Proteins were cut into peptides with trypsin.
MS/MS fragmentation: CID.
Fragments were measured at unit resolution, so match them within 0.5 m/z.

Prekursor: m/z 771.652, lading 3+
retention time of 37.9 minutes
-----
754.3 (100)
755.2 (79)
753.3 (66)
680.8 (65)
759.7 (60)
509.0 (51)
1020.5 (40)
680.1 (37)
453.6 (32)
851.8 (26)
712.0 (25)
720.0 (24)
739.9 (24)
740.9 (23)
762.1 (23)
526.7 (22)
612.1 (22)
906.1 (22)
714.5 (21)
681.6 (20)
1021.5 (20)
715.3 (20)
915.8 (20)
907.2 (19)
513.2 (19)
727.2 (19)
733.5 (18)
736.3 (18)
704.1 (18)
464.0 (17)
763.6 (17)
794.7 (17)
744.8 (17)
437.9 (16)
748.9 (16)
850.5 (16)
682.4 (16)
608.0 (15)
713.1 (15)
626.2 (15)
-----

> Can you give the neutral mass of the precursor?
A neutral mass of 2311.934 Da follows from (m/z − 1.00728) × 3.

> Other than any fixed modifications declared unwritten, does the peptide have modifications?
Yes. Modification(s): carbamidomethylation on C9 and carbamidomethylation on C18.

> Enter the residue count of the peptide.
The peptide is 19 residues long.

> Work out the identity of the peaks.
[(464.0, "y3+"), (680.1, "y5+"), (906.1, "y7+"), (453.6, "y7++"), (712.0, "y11++"), (680.8, "y16+++"), (727.2, "b7+"), (704.1, "b12++"), (753.3, "b13++"), (1020.5, "y16++ or y8+")]

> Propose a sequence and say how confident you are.
ASDPLENYC[+57.0215]KDNPETDEC[+57.0215]R
Confidence: 99%
Other candidates: none found

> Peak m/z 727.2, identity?
m/z 727.2 is due to b7+, that is, the first 7 residues (ASDPLEN), charge 1+.

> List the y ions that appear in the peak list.
y3, y5, y7, y11 and y16.

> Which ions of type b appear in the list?
b7, b12 and b13.